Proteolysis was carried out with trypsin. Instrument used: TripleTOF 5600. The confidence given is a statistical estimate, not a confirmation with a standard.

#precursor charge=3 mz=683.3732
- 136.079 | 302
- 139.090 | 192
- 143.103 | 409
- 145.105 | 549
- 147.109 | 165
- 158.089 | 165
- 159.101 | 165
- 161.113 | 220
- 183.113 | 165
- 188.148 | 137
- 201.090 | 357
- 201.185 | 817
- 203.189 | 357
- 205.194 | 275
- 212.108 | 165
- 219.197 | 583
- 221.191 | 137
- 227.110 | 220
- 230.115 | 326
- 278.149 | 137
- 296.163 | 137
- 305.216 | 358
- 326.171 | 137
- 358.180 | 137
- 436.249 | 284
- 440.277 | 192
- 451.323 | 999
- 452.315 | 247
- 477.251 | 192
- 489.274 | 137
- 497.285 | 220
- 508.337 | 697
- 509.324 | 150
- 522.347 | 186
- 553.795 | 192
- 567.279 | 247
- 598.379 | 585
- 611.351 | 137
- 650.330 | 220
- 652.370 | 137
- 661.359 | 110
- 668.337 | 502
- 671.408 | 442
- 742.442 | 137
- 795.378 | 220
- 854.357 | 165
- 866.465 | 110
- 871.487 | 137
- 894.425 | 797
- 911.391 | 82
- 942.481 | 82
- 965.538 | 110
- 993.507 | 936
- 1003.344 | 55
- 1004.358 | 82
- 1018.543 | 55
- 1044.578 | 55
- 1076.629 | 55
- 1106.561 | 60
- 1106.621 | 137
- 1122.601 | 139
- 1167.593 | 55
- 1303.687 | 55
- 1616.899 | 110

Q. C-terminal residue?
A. Lysine [K].

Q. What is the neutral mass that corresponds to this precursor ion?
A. 2047.098 Da, the result of (m/z minus 1.00728) times 3.

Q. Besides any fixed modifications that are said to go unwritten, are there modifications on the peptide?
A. Yep: an iTRAQ 8-plex tag on the N-terminus and an iTRAQ 8-plex tag on K13.

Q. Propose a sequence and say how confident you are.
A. [iTRAQ8plex]-MMTPEVLAEAYGK[iTRAQ8plex]
Confidence: 0.99

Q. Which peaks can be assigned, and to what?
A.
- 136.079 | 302 none
- 139.090 | 192 none
- 143.103 | 409 none
- 145.105 | 549 none
- 147.109 | 165 none
- 158.089 | 165 none
- 159.101 | 165 none
- 161.113 | 220 none
- 183.113 | 165 none
- 188.148 | 137 none
- 201.090 | 357 none
- 201.185 | 817 none
- 203.189 | 357 none
- 205.194 | 275 none
- 212.108 | 165 none
- 219.197 | 583 none
- 221.191 | 137 none
- 227.110 | 220 none
- 230.115 | 326 none
- 278.149 | 137 none
- 296.163 | 137 none
- 305.216 | 358 whole tag
- 326.171 | 137 internal PEV
- 358.180 | 137 none
- 436.249 | 284 b1
- 440.277 | 192 none
- 451.323 | 999 y1
- 452.315 | 247 none
- 477.251 | 192 none
- 489.274 | 137 none
- 497.285 | 220 none
- 508.337 | 697 y2
- 509.324 | 150 none
- 522.347 | 186 none
- 553.795 | 192 none
- 567.279 | 247 none
- 598.379 | 585 none
- 611.351 | 137 none
- 650.330 | 220 b3-H2O
- 652.370 | 137 none
- 661.359 | 110 none
- 668.337 | 502 b3
- 671.408 | 442 y3
- 742.442 | 137 y4
- 795.378 | 220 none
- 854.357 | 165 none
- 866.465 | 110 none
- 871.487 | 137 y5
- 894.425 | 797 b5
- 911.391 | 82 none
- 942.481 | 82 none
- 965.538 | 110 none
- 993.507 | 936 b6
- 1003.344 | 55 none
- 1004.358 | 82 none
- 1018.543 | 55 none
- 1044.578 | 55 none
- 1076.629 | 55 none
- 1106.561 | 60 none
- 1106.621 | 137 none
- 1122.601 | 139 none
- 1167.593 | 55 none
- 1303.687 | 55 none
- 1616.899 | 110 none